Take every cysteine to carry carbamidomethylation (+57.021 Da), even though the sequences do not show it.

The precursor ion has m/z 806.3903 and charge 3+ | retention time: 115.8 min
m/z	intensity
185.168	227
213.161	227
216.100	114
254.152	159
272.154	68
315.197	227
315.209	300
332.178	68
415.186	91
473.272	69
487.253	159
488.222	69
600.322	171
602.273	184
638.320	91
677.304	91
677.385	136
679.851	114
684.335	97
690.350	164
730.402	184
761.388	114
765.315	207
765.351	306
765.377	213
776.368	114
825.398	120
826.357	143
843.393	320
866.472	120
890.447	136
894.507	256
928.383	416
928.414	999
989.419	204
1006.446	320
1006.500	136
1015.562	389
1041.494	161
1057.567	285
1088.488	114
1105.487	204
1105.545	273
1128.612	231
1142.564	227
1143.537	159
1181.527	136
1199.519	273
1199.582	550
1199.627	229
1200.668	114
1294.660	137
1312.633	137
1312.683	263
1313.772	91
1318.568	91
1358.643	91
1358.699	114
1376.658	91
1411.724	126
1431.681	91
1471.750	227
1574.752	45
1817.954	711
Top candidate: TNNPTTDVYVLGTLYYDGDPAK - very likely, 90%
Chemical formula: C108H161N25O38
Precursor mass error: +2.3 ppm
Cleavages seen: 10 of 21
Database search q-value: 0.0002
Protein: Uncharacterized protein (D915_004302, A0A4E0RF41)
Species: Fasciola hepatica
Fragment matches: 216.100 = b2, 315.197 = y3, 415.186 = internal PTTD, 487.253 = y5, 602.273 = y6, 765.351 = y7, 826.357 = b8-NH3, 843.393 = b8, 928.414 = y8, 989.419 = b9-NH3, 1006.446 = b9, 1041.494 = y9, 1088.488 = b10-NH3, 1181.527 = y11-H2O, 1312.633 = y12, 1358.643 = b13-H2O, 1376.658 = b13, 1411.724 = y13, 1471.750 = b14-H2O, 1574.752 = y14

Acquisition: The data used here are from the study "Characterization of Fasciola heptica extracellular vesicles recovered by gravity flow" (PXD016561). In terms of species, the sample is from Fasciola hepatica. The sample: material: extracellular vesicles from excretory-secretory products; time: adult stage, 5 h culture; extract: gravity flow dialysis isolation. Enzymatic digestion was performed using trypsin.